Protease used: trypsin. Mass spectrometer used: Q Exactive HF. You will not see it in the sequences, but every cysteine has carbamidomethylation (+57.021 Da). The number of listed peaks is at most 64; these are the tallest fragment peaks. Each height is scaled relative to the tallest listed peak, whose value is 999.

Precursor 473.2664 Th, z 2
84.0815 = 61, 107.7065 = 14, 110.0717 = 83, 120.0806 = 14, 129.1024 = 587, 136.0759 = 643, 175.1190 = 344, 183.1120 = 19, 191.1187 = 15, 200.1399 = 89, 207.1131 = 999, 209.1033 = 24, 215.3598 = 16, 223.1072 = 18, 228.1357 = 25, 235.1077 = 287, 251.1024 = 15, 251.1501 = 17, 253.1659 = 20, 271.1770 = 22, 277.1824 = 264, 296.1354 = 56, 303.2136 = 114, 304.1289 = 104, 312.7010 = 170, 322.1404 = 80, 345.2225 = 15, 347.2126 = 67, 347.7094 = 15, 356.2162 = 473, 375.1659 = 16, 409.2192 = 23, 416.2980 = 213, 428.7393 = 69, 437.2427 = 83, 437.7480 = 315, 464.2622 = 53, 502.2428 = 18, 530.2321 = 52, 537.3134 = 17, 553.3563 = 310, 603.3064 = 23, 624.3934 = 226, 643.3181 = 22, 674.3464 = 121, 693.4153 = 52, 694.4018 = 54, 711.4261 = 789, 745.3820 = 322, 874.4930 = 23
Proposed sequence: AYSAHLKR
P(correct): 0.75
Close rivals: something else [0.25]
Precursor neutral mass: 944.518 Da
Matched peaks:
m/z 84.0815: K-17 immonium
m/z 110.0717: H immonium
m/z 136.0759: Y immonium
m/z 175.1190: y1
m/z 207.1131: a2
m/z 209.1033: internal AH
m/z 223.1072: internal YS-28
m/z 235.1077: b2
m/z 251.1024: internal YS
m/z 251.1501: internal HL
m/z 277.1824: y4(2+)
m/z 296.1354: internal SAH
m/z 303.2136: y2
m/z 304.1289: b3-18
m/z 312.7010: y5(2+)
m/z 322.1404: b3
m/z 347.2126: y6-18(2+)
m/z 356.2162: y6(2+)
m/z 375.1659: b4-18
m/z 409.2192: internal SAHL
m/z 416.2980: y3
m/z 428.7393: y7-18(2+)
m/z 437.7480: y7(2+)
m/z 464.2622: precursor-18(2+)
m/z 502.2428: a5
m/z 530.2321: b5
m/z 553.3563: y4
m/z 624.3934: y5
m/z 643.3181: b6
m/z 693.4153: y6-18
m/z 694.4018: y6-17
m/z 711.4261: y6
m/z 874.4930: y7